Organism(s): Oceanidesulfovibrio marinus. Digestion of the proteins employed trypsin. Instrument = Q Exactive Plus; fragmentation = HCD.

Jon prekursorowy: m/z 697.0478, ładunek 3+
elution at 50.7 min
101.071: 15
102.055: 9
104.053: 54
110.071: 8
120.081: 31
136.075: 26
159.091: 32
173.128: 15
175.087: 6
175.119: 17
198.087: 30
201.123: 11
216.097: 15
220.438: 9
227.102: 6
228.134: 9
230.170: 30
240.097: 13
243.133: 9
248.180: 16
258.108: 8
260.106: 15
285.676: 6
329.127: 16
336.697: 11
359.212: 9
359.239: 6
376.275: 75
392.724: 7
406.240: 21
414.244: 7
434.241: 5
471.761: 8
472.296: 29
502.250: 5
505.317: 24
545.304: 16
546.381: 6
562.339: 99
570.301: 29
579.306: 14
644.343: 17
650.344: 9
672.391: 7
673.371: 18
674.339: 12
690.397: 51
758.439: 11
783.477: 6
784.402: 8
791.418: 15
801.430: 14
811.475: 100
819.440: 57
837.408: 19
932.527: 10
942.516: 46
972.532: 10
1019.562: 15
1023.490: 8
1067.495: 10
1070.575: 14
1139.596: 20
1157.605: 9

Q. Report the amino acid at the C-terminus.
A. It is lysine (K).

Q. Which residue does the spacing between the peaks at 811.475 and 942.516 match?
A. Subtraction gives 131.041, which matches the residue mass of methionine (M) (131.040).

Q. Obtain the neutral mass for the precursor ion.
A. That works out to 2088.122 Da: (m/z − 1.00728) × 3.

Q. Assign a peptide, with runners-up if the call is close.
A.
1) [TMT6plex]-ELPELMQSIEQGEK[TMT6plex] (prob. 99%)

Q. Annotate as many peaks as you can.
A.
101.07  imm Q
102.06  imm E
104.05  imm M
173.13  internal SI-CO
198.09  internal QS-H2O
201.12  internal SI
216.10  internal QS
227.10  internal PE
230.17  intact tag
240.10  internal EQ-H2O
243.13  internal EL
258.11  internal EQ
260.11  internal MQ
336.70  y4-H2O 2+
359.21  b1
376.28  y1
472.30  b2
505.32  y2
562.34  y3
672.39  y4-H2O
673.37  y4-NH3
690.40  y4
783.48  a5
801.43  y5-H2O
811.48  b5
819.44  y5
932.53  y6
942.52  b6
1019.56  y7
1070.58  b7
1139.60  b8-H2O
1157.61  b8

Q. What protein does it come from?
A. ATP synthase subunit alpha (atpA, A0A6P1ZCJ8), residues 479 to 492.

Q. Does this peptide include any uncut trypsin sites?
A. Zero.

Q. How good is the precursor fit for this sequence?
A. Compared with the calculated m/z (697.0466), the error amounts to +1.8 ppm.

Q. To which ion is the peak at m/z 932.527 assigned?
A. m/z 932.527 corresponds to y6, i.e. the last 6 residues (IEQGEK), charge 1+.